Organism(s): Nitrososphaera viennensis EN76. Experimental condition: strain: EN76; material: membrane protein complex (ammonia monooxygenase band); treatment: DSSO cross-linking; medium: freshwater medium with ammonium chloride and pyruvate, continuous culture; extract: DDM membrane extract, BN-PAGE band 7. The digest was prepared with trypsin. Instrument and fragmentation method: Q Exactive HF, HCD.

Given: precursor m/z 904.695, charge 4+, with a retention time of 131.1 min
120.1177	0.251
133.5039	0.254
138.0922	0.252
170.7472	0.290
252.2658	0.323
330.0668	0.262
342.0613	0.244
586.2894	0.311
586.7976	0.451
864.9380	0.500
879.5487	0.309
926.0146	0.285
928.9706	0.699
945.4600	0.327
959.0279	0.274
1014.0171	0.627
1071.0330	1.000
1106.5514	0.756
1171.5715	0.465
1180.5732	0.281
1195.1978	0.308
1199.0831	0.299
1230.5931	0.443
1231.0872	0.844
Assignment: NDDGLLGVTASITM[Oxidation]ANGIQLQVTDPDRN[Deamidated]VDTAQR
Certainty: speculative
Next best: NDDGLLGVTASITM[Oxidation]ANGIQLQ[Deamidated]VTDPDRNVDTAQR (speculative)
Same sequence; the site is what is uncertain.
Precursor neutral mass: 3614.751 Da
Peak labels, taking the likeliest candidate: y19++ at 1071.0330 | y22++ isotope at 1231.0872 | y20++ at 1106.5514 | y16++ at 928.9706 | y18++ at 1014.0171 | y15++ at 864.9380 | y21-NH3++ at 1171.5715 | y10++ at 586.7976 | y22++ at 1230.5931